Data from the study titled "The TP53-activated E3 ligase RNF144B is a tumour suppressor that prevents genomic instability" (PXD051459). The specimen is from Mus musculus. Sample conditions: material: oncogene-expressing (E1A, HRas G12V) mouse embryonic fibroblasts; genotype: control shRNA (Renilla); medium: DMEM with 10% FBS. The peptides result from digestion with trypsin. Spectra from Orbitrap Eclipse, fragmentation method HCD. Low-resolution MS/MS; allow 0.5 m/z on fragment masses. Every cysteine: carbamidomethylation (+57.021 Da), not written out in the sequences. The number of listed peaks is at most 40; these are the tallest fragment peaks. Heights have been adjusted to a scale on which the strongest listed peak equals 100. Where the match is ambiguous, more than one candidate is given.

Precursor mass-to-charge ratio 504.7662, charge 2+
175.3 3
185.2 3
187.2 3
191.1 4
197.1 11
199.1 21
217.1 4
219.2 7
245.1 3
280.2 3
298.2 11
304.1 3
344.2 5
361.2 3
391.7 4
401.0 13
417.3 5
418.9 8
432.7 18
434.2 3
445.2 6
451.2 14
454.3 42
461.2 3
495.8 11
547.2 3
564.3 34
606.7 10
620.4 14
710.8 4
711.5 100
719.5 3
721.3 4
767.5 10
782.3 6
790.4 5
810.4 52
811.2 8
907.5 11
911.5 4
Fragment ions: 175.3 y1; 711.5 y6; 810.4 y7; 907.5 y8; 454.3 y8(2+); 199.1 b2; 298.2 b3; 564.3 b5; 280.2 b3-H2O; 417.3 b4-H2O; 495.8 parent-H2O(2+); 811.2 y7 13C
Hits:
1. TPVHEAAQR (confidence 0.95)
Calculated mass: 1007.5148 Da; Matched intensity: 63%; Bonds covered: 5 of 8; Protein: Ankyrin repeat and SOCS box protein 13 (Asb13, Q8VBX0); Protein's organism: Mus musculus; Residues the ladder does not order: H4-E5, A6-Q8